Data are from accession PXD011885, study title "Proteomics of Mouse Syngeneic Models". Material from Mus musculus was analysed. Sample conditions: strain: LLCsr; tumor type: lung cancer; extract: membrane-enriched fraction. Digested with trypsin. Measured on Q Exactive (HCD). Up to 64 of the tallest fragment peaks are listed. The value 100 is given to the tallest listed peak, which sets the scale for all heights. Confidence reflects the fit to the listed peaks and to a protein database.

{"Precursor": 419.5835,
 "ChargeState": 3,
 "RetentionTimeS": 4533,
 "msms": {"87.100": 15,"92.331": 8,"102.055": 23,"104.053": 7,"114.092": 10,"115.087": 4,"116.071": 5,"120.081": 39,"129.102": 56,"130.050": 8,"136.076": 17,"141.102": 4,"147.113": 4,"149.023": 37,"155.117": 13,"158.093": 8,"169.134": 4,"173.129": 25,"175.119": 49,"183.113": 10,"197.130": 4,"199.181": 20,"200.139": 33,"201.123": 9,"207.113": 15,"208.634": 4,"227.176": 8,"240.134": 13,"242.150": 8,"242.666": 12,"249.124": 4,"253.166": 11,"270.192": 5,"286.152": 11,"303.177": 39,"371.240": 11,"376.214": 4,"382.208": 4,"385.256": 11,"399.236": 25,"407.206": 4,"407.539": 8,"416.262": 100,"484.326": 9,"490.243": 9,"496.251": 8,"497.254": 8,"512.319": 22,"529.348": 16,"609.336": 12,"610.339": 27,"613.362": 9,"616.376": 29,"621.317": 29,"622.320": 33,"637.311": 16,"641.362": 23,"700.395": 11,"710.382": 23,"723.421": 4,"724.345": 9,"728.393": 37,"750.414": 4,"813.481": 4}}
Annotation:
mz,ion
175.119,y1 +R
303.177,y2 +Q
416.262,y3 +L
208.634,y3^2
529.348,y4 +I
616.376,y5 +S
270.192,b2 +LR
399.236,b3 +E
512.319,b4 +L
641.362,b5 +E
728.393,b6 +S
158.093,y1-NH3
286.152,y2-NH3
253.166,b2-NH3
382.208,b3-NH3
710.382,b6-H2O
371.240,a3
484.326,a4
613.362,a5
700.395,a6
102.055,E immonium
Leading candidate: LRELESILQR
Estimated probability: 0.99
Modifications: none
Calculated mass: 1255.7248 Da
Precursor mass error: +3.0 ppm
Backbone bonds with an ion: 8 of 9
Order not shown by the fragments: L1-R2